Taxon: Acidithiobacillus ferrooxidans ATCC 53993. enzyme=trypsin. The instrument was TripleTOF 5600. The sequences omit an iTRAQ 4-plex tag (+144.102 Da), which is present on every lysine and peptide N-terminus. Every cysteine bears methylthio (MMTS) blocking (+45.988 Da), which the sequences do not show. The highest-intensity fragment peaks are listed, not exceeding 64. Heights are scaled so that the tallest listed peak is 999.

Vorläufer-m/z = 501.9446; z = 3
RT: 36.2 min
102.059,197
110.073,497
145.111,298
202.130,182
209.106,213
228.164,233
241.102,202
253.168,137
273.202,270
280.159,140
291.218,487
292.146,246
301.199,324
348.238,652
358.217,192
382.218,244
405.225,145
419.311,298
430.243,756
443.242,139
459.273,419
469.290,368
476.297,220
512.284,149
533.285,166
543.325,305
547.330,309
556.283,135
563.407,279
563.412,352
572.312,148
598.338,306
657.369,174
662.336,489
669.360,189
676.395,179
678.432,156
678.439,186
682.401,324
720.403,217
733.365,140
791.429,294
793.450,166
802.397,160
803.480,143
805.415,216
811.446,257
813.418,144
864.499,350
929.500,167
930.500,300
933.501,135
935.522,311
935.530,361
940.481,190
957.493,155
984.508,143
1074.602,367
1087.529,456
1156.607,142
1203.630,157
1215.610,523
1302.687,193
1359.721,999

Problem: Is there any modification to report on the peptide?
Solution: Negative.

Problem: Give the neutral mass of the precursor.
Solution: (m/z − 1.00728) × 3 = 1502.812 Da.

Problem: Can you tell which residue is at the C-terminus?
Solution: That is lysine (K).

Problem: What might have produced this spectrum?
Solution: GVELREEAQGK, firm

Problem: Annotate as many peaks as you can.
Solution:
202.130	b1
273.202	a2
291.218	y1
301.199	b2
348.238	y2
430.243	b3
459.273	y3-NH3
476.297	y3
543.325	b4
547.330	y4
682.401	b5-NH3
805.415	y6
811.446	b6-NH3
940.481	b7-NH3
1074.602	y8
1156.607	b9
1203.630	y9

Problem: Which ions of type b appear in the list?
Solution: b1, b2, b3, b4 and b9.

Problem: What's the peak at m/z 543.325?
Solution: The peak at m/z 543.325 is the ion b4, which here means the first 4 residues (GVEL), charge 1+.